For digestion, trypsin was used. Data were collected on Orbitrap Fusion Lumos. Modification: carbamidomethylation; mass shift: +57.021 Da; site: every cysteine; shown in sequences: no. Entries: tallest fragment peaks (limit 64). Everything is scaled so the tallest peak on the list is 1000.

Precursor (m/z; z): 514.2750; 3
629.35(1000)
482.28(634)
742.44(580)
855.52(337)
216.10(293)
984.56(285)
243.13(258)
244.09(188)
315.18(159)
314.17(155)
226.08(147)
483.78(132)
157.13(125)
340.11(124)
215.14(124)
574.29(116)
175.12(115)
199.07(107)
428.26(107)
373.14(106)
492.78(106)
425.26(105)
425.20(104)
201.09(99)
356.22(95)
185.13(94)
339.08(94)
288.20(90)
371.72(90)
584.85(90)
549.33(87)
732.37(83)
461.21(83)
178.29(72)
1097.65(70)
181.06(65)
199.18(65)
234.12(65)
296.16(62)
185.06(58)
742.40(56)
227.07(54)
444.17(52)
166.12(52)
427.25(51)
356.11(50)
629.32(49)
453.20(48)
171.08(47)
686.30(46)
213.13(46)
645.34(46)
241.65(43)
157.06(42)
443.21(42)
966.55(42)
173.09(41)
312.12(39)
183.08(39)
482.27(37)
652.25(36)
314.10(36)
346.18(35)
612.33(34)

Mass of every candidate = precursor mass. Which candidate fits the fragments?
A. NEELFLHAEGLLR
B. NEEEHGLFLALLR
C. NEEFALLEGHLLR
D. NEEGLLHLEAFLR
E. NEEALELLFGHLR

The answer is NEEALELLFGHLR, option E. Matched fragment ions of the b and y series: 5 for A, 5 for B, 5 for C, 5 for D and 21 for E.

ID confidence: 0.99
Ions assigned: y1+ +R (175.12); y2+ +L (288.20); y3+ +H (425.26); y3++ (213.13); y4+ +G (482.28); y4++ (241.65); y5+ +F (629.35); y5++ (315.18); y6+ +L (742.44); y6++ (371.72); y7+ +L (855.52); y7++ (428.26); y8+ +E (984.56); y8++ (492.78); y9+ +L (1097.65); y9++ (549.33); y10++ +A (584.85); b2+ +NE (244.09); b3+ +E (373.14); b4+ +A (444.17); b6+ +LE (686.30); y5-NH3+ (612.33); y8-H2O+ (966.55); y8-H2O++ (483.78); b2-H2O+ (226.08); b2-NH3+ (227.07); b3-NH3+ (356.11); a2+ (216.10); internal-AL-CO (157.13); internal-EA-CO (173.09); internal-EA-H2O (183.08); internal-AL (185.13); internal-EA (201.09); internal-LE-CO (215.14); internal-LE (243.13); internal-EAL-H2O (296.16); internal-EAL (314.17); internal-LEL (356.22); internal-ALEL (427.25); internal-EEAL (443.21)